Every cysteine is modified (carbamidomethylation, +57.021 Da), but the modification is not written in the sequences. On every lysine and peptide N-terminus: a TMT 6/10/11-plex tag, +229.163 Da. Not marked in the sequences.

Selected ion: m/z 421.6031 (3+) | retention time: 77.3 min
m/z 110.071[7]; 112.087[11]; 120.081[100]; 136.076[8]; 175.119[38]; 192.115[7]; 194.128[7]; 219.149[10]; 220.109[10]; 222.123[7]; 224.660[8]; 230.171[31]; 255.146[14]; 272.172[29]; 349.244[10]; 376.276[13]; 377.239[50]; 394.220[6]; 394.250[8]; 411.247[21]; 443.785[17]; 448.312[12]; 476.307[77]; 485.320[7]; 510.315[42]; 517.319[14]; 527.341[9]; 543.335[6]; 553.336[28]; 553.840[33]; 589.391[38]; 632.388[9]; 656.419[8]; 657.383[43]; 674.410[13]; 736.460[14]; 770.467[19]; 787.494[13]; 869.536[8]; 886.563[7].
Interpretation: FVLFVRPR, probability 99%
PTMs: only the fixed ones; Calculated monoisotopic mass: 1261.7862 Da; Error: +1.0 ppm; Intensity explained: 77%; Bond coverage: 6 of 7; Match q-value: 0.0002; Protein match: Xaa-Pro aminopeptidase (Synpcc7942_0075, Q31S62); Protein positions: 71-78; Order taken from the database: V5-R6
Fragment annotation: 112.087 -> immonium R-NH3 | 120.081 -> immonium F | 175.119 -> y1+ | 230.171 -> whole tag | 255.146 -> y2-NH3+ | 272.172 -> y2+ | 349.244 -> a1+ | 377.239 -> b1+ | 394.250 -> y6++ | 411.247 -> y3-NH3+ | 443.785 -> y7++ | 448.312 -> a2+ | 476.307 -> b2+ | 510.315 -> y4-NH3+ | 527.341 -> y4+ | 589.391 -> b3+ | 657.383 -> y5-NH3+ | 674.410 -> y5+ | 736.460 -> b4+ | 770.467 -> y6-NH3+ | 787.494 -> y6+ | 869.536 -> y7-NH3+ | 886.563 -> y7+

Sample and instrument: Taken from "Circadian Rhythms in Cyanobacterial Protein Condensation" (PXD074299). Source organism: Synechococcus elongatus PCC 7942 = FACHB-805. Pellet and supernatant proteins chloroform-methanol extracted, trypsin digested, TMT labelled and fractionated; nano C18 Reprosil column, 180 min ACN gradient, Orbitrap Fusion Lumos DDA top20 HCD. Sample conditions: strain: PCC 7942; time: dusk; extract: insoluble pellet fraction. The digestion used trypsin. Mass spectrometer: Orbitrap Fusion Lumos. Fragmentation method: HCD.